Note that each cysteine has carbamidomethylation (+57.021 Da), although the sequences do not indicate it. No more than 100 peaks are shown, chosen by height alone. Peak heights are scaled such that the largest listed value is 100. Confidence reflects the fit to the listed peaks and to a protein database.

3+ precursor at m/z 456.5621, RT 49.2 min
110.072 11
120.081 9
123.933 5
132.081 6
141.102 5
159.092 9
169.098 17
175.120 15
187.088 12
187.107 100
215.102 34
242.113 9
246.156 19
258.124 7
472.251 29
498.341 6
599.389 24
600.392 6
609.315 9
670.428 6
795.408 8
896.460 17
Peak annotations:
m/z 175.120: y1+
m/z 246.156: y2+
m/z 472.251: y4+
m/z 609.315: y5+
m/z 795.408: y7+
m/z 896.460: y8+
m/z 215.102: b2+
m/z 187.107: a2+
m/z 258.124: AW internal
m/z 110.072: Imm-H
m/z 159.092: Imm-W
Sequence: DVAWTSVHPEAR (99%)
Modified residues: none
Molecular formula: C60H90N18O19
Calculated monoisotopic mass: 1366.6630 Da
Mass error: +1.1 ppm
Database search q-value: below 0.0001
Source protein: tRNA (guanine-N(7)-)-methyltransferase (trmB, A0AAJ5V6S3)
Residues: 43-54
Residues whose order the peaks leave open: D1-V2, A3-W4, S6-V7, P9-E10

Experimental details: The sample is from Microbacterium sp. Sample conditions: strain: Viu2A. Cleaved with trypsin. Tandem mass spectra were obtained on Q Exactive HF.